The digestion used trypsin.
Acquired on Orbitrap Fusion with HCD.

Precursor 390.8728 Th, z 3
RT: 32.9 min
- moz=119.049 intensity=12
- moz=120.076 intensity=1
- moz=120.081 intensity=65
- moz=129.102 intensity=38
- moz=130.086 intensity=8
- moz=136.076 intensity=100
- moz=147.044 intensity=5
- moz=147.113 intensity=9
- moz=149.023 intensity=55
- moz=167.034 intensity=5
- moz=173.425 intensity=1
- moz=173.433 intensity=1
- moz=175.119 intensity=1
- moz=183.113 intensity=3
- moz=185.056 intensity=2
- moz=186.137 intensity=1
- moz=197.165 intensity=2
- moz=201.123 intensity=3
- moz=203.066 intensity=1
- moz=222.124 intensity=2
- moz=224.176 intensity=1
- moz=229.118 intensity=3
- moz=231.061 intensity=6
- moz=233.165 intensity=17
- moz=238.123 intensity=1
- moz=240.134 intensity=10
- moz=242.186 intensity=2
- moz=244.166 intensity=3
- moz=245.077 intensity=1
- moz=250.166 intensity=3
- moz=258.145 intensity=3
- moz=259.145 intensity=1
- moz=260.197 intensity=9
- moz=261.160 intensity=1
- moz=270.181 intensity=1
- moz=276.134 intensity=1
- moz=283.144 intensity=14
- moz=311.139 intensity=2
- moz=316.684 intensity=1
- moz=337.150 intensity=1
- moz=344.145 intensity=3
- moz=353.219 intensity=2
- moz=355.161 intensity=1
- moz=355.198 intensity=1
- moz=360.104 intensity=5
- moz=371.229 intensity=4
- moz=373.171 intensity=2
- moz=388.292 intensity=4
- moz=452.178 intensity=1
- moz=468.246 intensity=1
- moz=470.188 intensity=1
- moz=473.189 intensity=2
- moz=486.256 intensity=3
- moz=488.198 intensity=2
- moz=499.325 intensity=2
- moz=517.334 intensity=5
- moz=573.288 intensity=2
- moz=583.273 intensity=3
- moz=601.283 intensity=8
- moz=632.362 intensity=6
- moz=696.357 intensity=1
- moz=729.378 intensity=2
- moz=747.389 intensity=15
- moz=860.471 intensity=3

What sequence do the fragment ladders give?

The precursor, m/z 390.8728 with charge state 3+, has neutral mass 1169.597 Da.

y ions read from the C-terminal end; the starting point is water plus a proton (19.018):
y1 147.113: +128.095 = K
y2 260.197: +113.084 = L/I
y3 388.292: +128.095 = K
y4 517.334: +129.042 = E
y5 632.362: +115.028 = D
y6 747.389: +115.027 = D
y7 860.471: +113.082 = L/I
Intact peptide (MH+) less the final y ion: 310.13 = possibly F + Y

Putting the steps together: (310.13 Da)LDDEKLK. This is not a full sequence. Each L may be isoleucine.

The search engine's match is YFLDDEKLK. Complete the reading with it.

310.13 Da is YF, whose residues add up to 310.132.
Its calculated mass is 1169.597 Da, and the precursor gives 1169.597.

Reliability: high
Assigned peaks: 147.113 (y1), 260.197 (y2), 388.292 (y3), 517.334 (y4), 632.362 (y5), 316.684 (y5^2), 747.389 (y6), 860.471 (y7), 311.139 (b2), 129.102 (y1-18), 130.086 (y1-17), 242.186 (y2-18), 186.137 (y3-17^2), 499.325 (y4-18), 250.166 (y4-18^2), 729.378 (y6-18), 283.144 (a2), 201.123 (internal-LD-28), 203.066 (internal-DD-28), 229.118 (internal-LD), 231.061 (internal-DD), 233.165 (internal-FL-28), 240.134 (internal-EK-18), 245.077 (internal-DE), 258.145 (internal-EK), 261.160 (internal-FL), 344.145 (internal-LDD), 353.219 (internal-EKL-18), 355.161 (internal-DEK-18), 360.104 (internal-DDE), 371.229 (internal-EKL), 373.171 (internal-DEK), 473.189 (internal-LDDE), 486.256 (internal-DEKL), 488.198 (internal-DDEK), 120.081 (imm F), 136.076 (imm Y)